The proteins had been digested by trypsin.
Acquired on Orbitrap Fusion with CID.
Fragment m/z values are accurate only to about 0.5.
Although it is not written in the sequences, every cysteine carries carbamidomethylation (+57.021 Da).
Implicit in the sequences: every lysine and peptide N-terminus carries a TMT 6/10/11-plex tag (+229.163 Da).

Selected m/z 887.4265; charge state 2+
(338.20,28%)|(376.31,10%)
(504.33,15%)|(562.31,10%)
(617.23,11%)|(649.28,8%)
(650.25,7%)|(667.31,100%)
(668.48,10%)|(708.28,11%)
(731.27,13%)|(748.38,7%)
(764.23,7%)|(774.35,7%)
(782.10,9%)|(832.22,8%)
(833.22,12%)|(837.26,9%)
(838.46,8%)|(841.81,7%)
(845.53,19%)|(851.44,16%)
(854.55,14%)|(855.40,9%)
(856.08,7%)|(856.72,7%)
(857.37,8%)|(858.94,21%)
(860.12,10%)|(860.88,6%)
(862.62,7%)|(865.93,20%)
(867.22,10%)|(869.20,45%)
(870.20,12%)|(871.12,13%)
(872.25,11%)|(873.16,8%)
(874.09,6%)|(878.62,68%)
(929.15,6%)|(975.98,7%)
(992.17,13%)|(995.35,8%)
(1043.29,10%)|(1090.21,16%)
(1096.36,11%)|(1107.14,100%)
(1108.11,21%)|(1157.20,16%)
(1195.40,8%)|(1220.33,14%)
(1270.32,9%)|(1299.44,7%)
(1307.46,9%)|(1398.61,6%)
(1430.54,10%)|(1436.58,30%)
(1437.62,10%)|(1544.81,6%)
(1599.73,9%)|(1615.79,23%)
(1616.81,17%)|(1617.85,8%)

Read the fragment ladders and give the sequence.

The neutral mass calculated from the precursor m/z 887.4265 and charge 2+ is 1772.838 Da.

y series, C-terminal end first, starting from the mass of water plus a proton (19.018):
y2 338.20: +319.18 = perhaps R + Y (order unknown)
y? 667.31: +329.11 = a gap (residues unknown)
y? 782.10: +114.79 = D
y? 929.15: +147.05 = F
y? 1043.29: +114.14 = N
y? 1157.20: +113.91 = N
y? 1270.32: +113.12 = L/I
y? 1430.54: +160.22 = C(+57.02)
Going from the last y ion to the whole peptide (MH+): 343.31 = N with the terminal +229.16

b series (read from the N-terminus; start 1.007, a proton):
b2 504.33: +503.32 = perhaps C(+57.02) + N, or H + H, after taking off the terminal +229.16 (order unknown)
b3 617.23: +112.90 = L/I
b4 731.27: +114.04 = N
b5 845.53: +114.26 = N
b6 992.17: +146.64 = F
b7 1107.14: +114.97 = D
b8 1220.33: +113.19 = L/I
b9 1307.46: +87.13 = S
b10 1436.58: +129.12 = E
b11 1599.73: +163.15 = Y
MH+ less water exceeds the last b ion by 156.11, corresponding to R

Result: NCLNNFDLSEYR, 1772.835 Da (calculated). The masses do not tell L from I, so that choice is not read from the ladders.

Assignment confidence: confident, 99%
Identified fragments:
1107.14 b7
667.31 y5
878.62 precursor-H2O++
1436.58 b10
338.20 y2
1108.11 b7 isotope
845.53 b5
1157.20 y9
504.33 b2
1220.33 b8
731.27 b4
992.17 b6
617.23 b3
1043.29 y8
1437.62 b10 isotope
1430.54 y11
668.48 y5 isotope
1270.32 y10
1307.46 b9
1599.73 b11
782.10 y6
649.28 y5-H2O
764.23 y6-H2O
929.15 y7